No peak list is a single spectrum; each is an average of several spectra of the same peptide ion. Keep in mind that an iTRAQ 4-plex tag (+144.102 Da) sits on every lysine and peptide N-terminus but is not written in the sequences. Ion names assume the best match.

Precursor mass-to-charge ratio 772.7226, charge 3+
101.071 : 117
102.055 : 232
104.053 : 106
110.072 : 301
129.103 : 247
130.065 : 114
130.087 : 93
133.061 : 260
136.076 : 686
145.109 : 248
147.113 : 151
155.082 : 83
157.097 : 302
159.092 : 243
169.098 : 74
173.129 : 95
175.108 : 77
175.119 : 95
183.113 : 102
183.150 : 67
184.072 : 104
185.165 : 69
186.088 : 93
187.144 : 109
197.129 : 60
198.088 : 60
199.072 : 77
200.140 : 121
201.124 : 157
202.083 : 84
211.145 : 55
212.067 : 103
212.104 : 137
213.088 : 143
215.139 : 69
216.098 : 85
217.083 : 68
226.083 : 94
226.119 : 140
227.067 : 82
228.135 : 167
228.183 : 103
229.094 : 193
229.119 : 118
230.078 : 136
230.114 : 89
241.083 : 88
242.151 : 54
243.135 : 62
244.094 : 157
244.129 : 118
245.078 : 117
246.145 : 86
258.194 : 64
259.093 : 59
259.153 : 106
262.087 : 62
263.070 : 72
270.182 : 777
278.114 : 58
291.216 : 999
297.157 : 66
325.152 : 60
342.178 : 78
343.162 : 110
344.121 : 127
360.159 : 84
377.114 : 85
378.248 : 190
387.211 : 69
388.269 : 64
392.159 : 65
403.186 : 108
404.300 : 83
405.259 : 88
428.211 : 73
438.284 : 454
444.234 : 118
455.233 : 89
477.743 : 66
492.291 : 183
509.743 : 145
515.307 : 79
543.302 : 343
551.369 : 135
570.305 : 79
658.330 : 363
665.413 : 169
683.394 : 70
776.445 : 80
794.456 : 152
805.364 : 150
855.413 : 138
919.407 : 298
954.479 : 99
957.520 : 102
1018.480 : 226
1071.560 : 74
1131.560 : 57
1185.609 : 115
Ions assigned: 291.216 -> y1, 136.076 -> imm(Y), 438.284 -> y2, 658.330 -> b5, 543.302 -> b4, 919.407 -> b7, 145.109 -> whole tag, 102.055 -> imm(E), 1018.480 -> b8, 665.413 -> y4, 794.456 -> y5, 805.364 -> b6, 855.413 -> b7-CH4SO, 551.369 -> y3, 444.234 -> b3, 101.071 -> imm(Q), 1185.609 -> y8, 259.153 -> b1, 104.053 -> imm(M), 957.520 -> y6, 954.479 -> b8-CH4SO, 377.114 -> int DM[Oxidation]N, 776.445 -> y5-H2O, 515.307 -> a4, 342.178 -> int LNN, 1071.560 -> y7, 387.211 -> b2, 392.159 -> int NNY, 1131.560 -> b9
Proposed peptides:
* NQGVDM[Oxidation]NVLNNYENLFK (99%)
Modified residues: oxidation on M6 | Elemental formula: C95[13C]6H158N26[15N]2O32S | Monoisotopic mass: 2315.1460 Da | Bond coverage: 16 of 16 | Order not fixed by the main ion series: none

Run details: Derived from Plasmodium falciparum. Fragmentation = HCD.